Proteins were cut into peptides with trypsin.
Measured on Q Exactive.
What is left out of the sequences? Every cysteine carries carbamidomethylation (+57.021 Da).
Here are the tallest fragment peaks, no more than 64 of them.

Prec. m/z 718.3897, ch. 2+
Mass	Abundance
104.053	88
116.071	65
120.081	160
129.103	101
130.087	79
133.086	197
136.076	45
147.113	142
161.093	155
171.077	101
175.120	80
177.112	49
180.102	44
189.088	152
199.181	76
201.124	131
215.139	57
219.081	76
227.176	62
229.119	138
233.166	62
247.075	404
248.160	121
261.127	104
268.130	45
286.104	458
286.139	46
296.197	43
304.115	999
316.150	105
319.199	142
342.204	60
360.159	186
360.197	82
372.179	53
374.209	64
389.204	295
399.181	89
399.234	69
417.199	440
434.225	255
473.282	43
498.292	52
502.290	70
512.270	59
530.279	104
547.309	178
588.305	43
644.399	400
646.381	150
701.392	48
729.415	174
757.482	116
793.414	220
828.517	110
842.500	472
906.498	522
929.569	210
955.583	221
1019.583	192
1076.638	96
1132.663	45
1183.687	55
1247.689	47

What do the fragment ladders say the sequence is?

Precursor at m/z 718.3897 and 2+, hence neutral mass 1434.765 Da.

y ions read from the C-terminal end; the starting point is water plus a proton (19.018):
y1 147.113: +128.095 = K
y2 248.160: +101.047 = T
y3 319.199: +71.039 = A
y4 434.225: +115.026 = D
y5 547.309: +113.084 = L/I
y6 646.381: +99.072 = V
y7 793.414: +147.033 = M(+15.99)
y8 906.498: +113.084 = L/I
y9 1019.583: +113.085 = L/I
y10 1132.663: +113.080 = L/I
y11 1247.689: +115.026 = D
Between the last y ion and the whole peptide (MH+): 188.08 = a gap consistent with S + T

b series read N-terminus first; origin at a proton (1.007):
b2 189.088: +188.081 = a gap consistent with G + M, or S + T
b3 304.115: +115.027 = D
b4 417.199: +113.084 = L/I
b5 530.279: +113.080 = L/I

That gives <188.081>DLLLM[Oxidation]VLDATK; these steps do not settle the rest. L = Leu or Ile.

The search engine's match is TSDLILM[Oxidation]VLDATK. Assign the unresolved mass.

TS accounts for the 188.081 gap (calc. 188.080).
Total: 1434.764 Da calculated, 1434.765 Da from the precursor.

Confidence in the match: almost certain
Labelled peaks: 104.053 (imm(M)) | 129.103 (y1-H2O) | 130.087 (y1-NH3) | 147.113 (y1) | 161.093 (a2) | 171.077 (b2-H2O) | 189.088 (b2) | 199.181 (internal LI-CO) | 201.124 (internal DL-CO) | 227.176 (internal LI) | 229.119 (internal DL) | 248.160 (y2) | 261.127 (internal LM[Oxidation]) | 286.104 (b3-H2O) | 304.115 (b3) | 316.150 (internal SDL) | 319.199 (y3) | 342.204 (internal DLI) | 360.197 (internal LM[Oxidation]V) | 374.209 (internal ILM[Oxidation]) | 389.204 (a4) | 417.199 (b4) | 434.225 (y4) | 473.282 (internal ILM[Oxidation]V) | 502.290 (a5) | 512.270 (b5-H2O) | 530.279 (b5) | 547.309 (y5) | 646.381 (y6) | 729.415 (y7-CH4SO) | 793.414 (y7) | 842.500 (y8-CH4SO) | 906.498 (y8) | 955.583 (y9-CH4SO) | 1019.583 (y9) | 1132.663 (y10) | 1247.689 (y11)
Likely interfering peptide: MDLFTALPSTLVK [z=2] - 247.075 (b2) | 360.159 (b3) | 644.399 (y6) | 757.482 (y7) | 828.517 (y8) | 929.569 (y9) | 1076.638 (y10)